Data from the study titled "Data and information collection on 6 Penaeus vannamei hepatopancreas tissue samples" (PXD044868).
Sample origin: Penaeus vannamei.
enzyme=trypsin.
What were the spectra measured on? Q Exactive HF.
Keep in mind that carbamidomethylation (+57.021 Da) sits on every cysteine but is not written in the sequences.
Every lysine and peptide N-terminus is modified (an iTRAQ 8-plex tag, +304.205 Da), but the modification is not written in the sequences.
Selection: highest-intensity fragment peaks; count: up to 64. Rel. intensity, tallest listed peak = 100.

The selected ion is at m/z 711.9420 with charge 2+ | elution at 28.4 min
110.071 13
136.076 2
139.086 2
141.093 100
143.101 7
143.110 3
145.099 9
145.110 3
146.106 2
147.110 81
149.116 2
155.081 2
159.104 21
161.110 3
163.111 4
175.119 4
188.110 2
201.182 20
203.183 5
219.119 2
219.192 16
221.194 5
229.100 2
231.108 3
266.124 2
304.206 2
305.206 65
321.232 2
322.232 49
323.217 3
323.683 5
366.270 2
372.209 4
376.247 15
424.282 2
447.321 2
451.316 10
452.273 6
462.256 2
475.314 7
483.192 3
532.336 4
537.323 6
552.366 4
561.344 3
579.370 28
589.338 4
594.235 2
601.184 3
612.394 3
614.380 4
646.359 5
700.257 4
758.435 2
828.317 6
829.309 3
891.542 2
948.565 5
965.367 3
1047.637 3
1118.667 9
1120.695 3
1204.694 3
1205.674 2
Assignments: 376.247 = b1+, 447.321 = a2+, 451.316 = y1+, 475.314 = b2+, 532.336 = b3+, 552.366 = y2+, 758.435 = b5+, 891.542 = y5+, 948.565 = y6+, 1047.637 = y7+
Proposed peptides:
1. AVGPEITK: 90%
Modified residues: only the fixed ones
Elemental formula: C50[13C]14H111N15[15N]2O18
Precursor mass error: -0.6 ppm
Share of listed intensity explained: 9%
Bond coverage: 6 of 7
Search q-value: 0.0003